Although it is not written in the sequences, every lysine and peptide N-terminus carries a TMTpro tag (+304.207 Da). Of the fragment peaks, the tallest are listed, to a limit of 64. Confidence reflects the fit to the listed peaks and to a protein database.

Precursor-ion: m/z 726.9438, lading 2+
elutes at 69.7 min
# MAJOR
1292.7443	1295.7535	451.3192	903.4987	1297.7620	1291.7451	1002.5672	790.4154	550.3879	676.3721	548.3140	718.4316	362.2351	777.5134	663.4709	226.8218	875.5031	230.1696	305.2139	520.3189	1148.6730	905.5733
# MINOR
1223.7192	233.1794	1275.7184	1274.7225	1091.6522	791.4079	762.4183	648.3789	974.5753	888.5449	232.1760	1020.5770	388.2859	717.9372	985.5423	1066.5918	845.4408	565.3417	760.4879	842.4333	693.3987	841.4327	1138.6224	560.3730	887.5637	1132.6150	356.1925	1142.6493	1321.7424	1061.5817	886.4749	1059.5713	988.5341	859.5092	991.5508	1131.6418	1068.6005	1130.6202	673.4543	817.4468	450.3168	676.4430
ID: GWQNLVK
Conf.: confident
Bond coverage: 6 of 6
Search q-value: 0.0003
Source protein: CTP synthase (pyrG, Q6MPP0)
Protein positions: 275-281
Taxon: Bdellovibrio bacteriovorus
Measured neutral mass: 1451.873 Da
Ions assigned:
305.2139,cleaved tag
356.1925,int QNL
362.2351,b1
451.3192,y1
520.3189,a2
548.3140,b2
550.3879,y2
648.3789,a3
663.4709,y3
676.3721,b3
717.9372,precursor-18(2+)
718.4316,precursor-17(2+)
760.4879,y4-17
762.4183,a4
777.5134,y4
790.4154,b4
875.5031,a5
886.4749,b5-17
888.5449,y5-17
903.4987,b5
905.5733,y5
974.5753,a6
985.5423,b6-17
1002.5672,b6
1091.6522,y6

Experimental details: The origin of the sample is Bdellovibrio bacteriovorus HD100. Conditions of this sample: strain: HD100 and K-12 MG1655; material: cell pellet; genotype: wild type; medium: Ca/HEPES buffer. Proteolytic enzyme: trypsin. Spectra from Orbitrap Fusion Lumos.